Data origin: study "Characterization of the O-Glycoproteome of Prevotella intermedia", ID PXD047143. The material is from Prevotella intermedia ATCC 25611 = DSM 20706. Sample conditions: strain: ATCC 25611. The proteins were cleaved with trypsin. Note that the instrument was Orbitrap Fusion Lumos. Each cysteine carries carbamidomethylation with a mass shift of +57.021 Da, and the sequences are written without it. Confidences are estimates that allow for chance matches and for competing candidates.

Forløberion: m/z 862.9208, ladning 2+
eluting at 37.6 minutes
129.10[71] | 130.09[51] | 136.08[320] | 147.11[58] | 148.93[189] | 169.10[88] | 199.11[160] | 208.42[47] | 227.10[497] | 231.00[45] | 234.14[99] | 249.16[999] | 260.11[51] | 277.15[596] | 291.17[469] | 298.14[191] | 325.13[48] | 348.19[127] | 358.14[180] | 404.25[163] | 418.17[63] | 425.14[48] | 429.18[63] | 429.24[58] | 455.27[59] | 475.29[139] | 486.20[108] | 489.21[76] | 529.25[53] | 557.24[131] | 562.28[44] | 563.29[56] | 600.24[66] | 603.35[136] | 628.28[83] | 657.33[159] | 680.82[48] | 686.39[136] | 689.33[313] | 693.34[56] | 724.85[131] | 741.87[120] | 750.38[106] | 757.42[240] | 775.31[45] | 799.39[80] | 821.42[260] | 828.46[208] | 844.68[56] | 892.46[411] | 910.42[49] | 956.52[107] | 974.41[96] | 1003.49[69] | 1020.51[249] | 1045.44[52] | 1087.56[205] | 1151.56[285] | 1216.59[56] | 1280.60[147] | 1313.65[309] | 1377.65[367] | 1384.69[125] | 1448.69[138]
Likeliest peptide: YIAPEMQAAM(ox)QAIGSK (0.99)
Mods: oxidation on M10 | Elemental formula: C74H121N19O24S2 | Error: -0.2 ppm | Explained intensity: 87% | Measured neutral mass: 1723.827 Da | Residues whose order the peaks leave open: Y1-I2
Ions assigned:
147.11: y1
234.14: y2
291.17: y3
404.25: y4
475.29: y5
603.35: y6
750.38: y7
821.42: y8
892.46: y9
1020.51: y10
1151.56: y11
1280.60: y12
1377.65: y13
689.33: y13(2+)
1448.69: y14
724.85: y14(2+)
277.15: b2
348.19: b3
129.10: y1-H2O
130.09: y1-NH3
686.39: y7-CH4SO
757.42: y8-CH4SO
828.46: y9-CH4SO
956.52: y10-CH4SO
1003.49: y10-NH3
1087.56: y11-CH4SO
1216.59: y12-CH4SO
1313.65: y13-CH4SO
657.33: y13-CH4SO(2+)
680.82: y13-NH3(2+)
1384.69: y14-CH4SO
249.16: a2
169.10: int. AP
199.11: int. PE-CO
227.10: int. PE
260.11: int. MQ
298.14: int. APE
358.14: int. PEM
418.17: int. QAAM(ox)
429.18: int. APEM
486.20: int. PEMQ
557.24: int. PEMQA
628.28: int. PEMQAA
136.08: Y immonium